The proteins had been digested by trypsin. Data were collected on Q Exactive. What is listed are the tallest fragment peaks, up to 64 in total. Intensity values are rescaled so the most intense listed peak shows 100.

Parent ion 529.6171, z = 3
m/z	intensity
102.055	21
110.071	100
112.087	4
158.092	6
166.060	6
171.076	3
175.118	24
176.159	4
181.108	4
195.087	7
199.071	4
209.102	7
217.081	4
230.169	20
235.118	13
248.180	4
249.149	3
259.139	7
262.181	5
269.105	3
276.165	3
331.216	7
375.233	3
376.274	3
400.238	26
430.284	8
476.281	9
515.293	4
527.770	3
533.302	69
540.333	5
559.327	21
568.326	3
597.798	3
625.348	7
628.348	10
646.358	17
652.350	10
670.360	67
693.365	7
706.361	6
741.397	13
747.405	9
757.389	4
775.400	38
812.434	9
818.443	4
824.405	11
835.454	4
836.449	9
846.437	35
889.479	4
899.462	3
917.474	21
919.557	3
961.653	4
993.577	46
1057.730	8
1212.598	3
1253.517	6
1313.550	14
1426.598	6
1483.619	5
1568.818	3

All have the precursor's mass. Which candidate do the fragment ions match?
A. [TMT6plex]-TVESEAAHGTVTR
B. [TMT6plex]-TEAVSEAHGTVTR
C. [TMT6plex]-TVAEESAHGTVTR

Answer: A ([TMT6plex]-TVESEAAHGTVTR). Matched b and y ions stand at 17 for A, 12 for B and 13 for C.

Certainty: high, 99%
Fragment annotation:
* 102.055 = immonium E
* 110.071 = immonium H
* 112.087 = immonium R-NH3
* 158.092 = y1-NH3+
* 175.118 = y1+
* 181.108 = int. AH-CO
* 195.087 = int. HG
* 199.071 = int. ES-H2O
* 209.102 = int. AH
* 217.081 = int. ES
* 230.169 = tag ion
* 259.139 = y2-NH3+
* 276.165 = y2+
* 331.216 = b1+
* 375.233 = y3+
* 430.284 = b2+
* 476.281 = y4+
* 515.293 = y5-H2O+
* 527.770 = b8++
* 533.302 = y5+
* 559.327 = b3+
* 597.798 = b10-H2O++
* 628.348 = b4-H2O+
* 646.358 = b4+
* 652.350 = y6-H2O+
* 670.360 = y6+
* 741.397 = y7+
* 747.405 = a5+
* 757.389 = b5-H2O+
* 775.400 = b5+
* 812.434 = y8+
* 818.443 = a6+
* 846.437 = b6+
* 889.479 = a7+
* 899.462 = b7-H2O+
* 917.474 = b7+
* 1212.598 = b10+